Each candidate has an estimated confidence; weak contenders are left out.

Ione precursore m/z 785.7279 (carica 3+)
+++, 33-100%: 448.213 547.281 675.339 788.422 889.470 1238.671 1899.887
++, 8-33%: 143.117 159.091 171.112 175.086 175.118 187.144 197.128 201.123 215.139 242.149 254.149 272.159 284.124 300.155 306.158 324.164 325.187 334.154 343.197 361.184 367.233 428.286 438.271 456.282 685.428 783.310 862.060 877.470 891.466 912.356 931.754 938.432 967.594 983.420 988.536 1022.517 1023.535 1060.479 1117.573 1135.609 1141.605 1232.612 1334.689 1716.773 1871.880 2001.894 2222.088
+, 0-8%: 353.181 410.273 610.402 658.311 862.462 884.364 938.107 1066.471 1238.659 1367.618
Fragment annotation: a2 = 143.117, b2 = 171.112, y1 = 175.118, int LT-CO = 187.144, int LT-H2O = 197.128, int VT = 201.123, int LT = 215.139, int LQ = 242.149, b3-H2O = 254.149, b3 = 272.159, int PAD = 284.124, int TLQ-H2O = 325.187, int TLQ = 343.197, y3 = 361.184, b4-H2O = 367.233, a5 = 428.286, b5-H2O = 438.271, y4 = 448.213, b5 = 456.282, y5 = 547.281, y6-NH3 = 658.311, y6 = 675.339, y7 = 788.422, y8 = 889.470, y9 = 988.536, b11 = 1022.517, y10 = 1117.573, y11 = 1232.612, b14 = 1367.618, y18 = 1899.887
Ranked matches:
1) GLTLAPADGPT[Formyl]TDEVTLQVSGER (tentative, 55%)
2) GLTLAPADGPTT[Formyl]DEVTLQVSGER (doubtful, 30%)
Positional isomers that this scan does not fully resolve.
Observed mass: 2354.162 Da

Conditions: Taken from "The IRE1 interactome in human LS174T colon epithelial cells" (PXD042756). Sample: Homo sapiens. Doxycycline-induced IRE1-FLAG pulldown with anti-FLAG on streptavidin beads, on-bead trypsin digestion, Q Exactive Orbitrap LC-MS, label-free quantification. Sample details: strain: LS174T; material: colon epithelial cell line. Peptides were generated by digestion with trypsin. Run on Q Exactive. The software merged each recognised isotope cluster into one peak at charge 1.